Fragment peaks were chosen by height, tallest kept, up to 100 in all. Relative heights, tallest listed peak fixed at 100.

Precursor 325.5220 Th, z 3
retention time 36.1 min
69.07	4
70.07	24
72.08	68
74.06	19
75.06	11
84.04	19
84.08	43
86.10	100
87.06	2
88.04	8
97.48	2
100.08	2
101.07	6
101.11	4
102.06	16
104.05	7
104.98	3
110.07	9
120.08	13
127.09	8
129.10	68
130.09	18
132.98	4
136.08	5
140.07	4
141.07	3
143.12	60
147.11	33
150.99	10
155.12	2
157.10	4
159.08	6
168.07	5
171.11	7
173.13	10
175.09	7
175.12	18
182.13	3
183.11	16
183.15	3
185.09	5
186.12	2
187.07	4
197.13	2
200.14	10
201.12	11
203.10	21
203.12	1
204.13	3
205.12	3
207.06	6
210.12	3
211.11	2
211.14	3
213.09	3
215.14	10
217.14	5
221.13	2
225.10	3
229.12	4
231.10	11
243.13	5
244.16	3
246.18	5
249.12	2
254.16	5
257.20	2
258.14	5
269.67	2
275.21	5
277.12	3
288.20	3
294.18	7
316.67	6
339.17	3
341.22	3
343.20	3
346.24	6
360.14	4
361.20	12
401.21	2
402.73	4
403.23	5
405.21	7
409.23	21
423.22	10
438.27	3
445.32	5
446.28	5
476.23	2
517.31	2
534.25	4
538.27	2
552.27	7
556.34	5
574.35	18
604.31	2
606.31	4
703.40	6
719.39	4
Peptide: GITEEVAKK
Probability: 99%
Modified residues: none | Calculated mass: 973.5444 Da | Stretches of unproven order: G1-I2, E5-V6
Fragment annotation: {"147.11": "y1", "74.06": "y1++", "275.21": "y2", "346.24": "y3", "574.35": "y5", "703.40": "y6", "402.73": "y7++", "171.11": "b2", "129.10": "y1-H2O", "130.09": "y1-NH3", "257.20": "y2-H2O", "556.34": "y5-H2O", "343.20": "y6-H2O++", "143.12": "a2", "244.16": "a3", "360.14": "int. TEE", "72.08": "Imm-V", "84.04": "Imm-E-H2O", "84.08": "Imm-K-NH3", "86.10": "Imm-L/I", "101.11": "Imm-K", "102.06": "Imm-E"}

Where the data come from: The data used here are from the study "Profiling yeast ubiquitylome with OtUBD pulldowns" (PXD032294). organism=Saccharomyces cerevisiae. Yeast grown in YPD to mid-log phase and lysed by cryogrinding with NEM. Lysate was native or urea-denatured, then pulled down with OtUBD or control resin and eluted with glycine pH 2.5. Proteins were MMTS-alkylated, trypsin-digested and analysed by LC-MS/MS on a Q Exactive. Sample conditions: material: whole cell lysate, affinity pulldown eluate; medium: YPD; time: mid-exponential phase. The digesting enzyme was trypsin. Source instrument: Q Exactive.